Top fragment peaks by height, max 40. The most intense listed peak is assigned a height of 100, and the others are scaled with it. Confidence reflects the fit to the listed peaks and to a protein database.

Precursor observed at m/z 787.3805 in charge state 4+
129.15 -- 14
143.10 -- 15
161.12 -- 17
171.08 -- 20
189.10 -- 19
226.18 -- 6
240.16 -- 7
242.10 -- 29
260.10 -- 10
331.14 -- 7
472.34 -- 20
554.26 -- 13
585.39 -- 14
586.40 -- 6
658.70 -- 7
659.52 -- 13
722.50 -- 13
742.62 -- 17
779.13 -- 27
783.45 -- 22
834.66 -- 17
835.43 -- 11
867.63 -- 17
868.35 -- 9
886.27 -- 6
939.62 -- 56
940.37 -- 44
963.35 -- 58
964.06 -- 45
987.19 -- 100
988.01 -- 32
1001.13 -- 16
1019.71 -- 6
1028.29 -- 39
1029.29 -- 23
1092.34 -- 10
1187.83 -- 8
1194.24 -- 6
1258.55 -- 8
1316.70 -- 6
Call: STAATDVNGFKPSGSENPKNN(deam)GNSADLPLSR 30% or STAATDVNGFKPSGSENPKN(deam)NGNSADLPLSR 5% or other 65%
Measured neutral mass: 3145.493 Da
Peak identities, assuming the first:
129.15 -- 14 "unassigned"
143.10 -- 15 "unassigned"
161.12 -- 17 "a2"
171.08 -- 20 "b2-H2O"
189.10 -- 19 "b2"
226.18 -- 6 "unassigned"
240.16 -- 7 "unassigned"
242.10 -- 29 "b3-H2O"
260.10 -- 10 "b3"
331.14 -- 7 "b4"
472.34 -- 20 "y4"
554.26 -- 13 "unassigned"
585.39 -- 14 "y5"
586.40 -- 6 "y5 13C"
658.70 -- 7 "unassigned"
659.52 -- 13 "unassigned"
722.50 -- 13 "unassigned"
742.62 -- 17 "y14^2"
779.13 -- 27 "unassigned"
783.45 -- 22 "unassigned"
834.66 -- 17 "y24^3"
835.43 -- 11 "unassigned"
867.63 -- 17 "y25^3"
868.35 -- 9 "unassigned"
886.27 -- 6 "unassigned"
939.62 -- 56 "y27^3"
940.37 -- 44 "unassigned"
963.35 -- 58 "y28^3"
964.06 -- 45 "unassigned"
987.19 -- 100 "y29^3"
988.01 -- 32 "unassigned"
1001.13 -- 16 "unassigned"
1019.71 -- 6 "unassigned"
1028.29 -- 39 "y20^2"
1029.29 -- 23 "unassigned"
1092.34 -- 10 "y21^2"
1187.83 -- 8 "unassigned"
1194.24 -- 6 "y23^2"
1258.55 -- 8 "unassigned"
1316.70 -- 6 "b14-NH3"

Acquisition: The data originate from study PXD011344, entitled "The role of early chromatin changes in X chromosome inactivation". Sample from Mus musculus. The sample: strain: TX1072 female embryonic stem cell line or derived clone; material: embryonic stem cell nuclear extract; extract: anti-FLAG immunoprecipitation, on-bead digest. Proteolytic enzyme: trypsin. Tandem mass spectra were obtained on Orbitrap Fusion by means of HCD fragmentation. Low-resolution MS/MS; allow 0.5 m/z on fragment masses.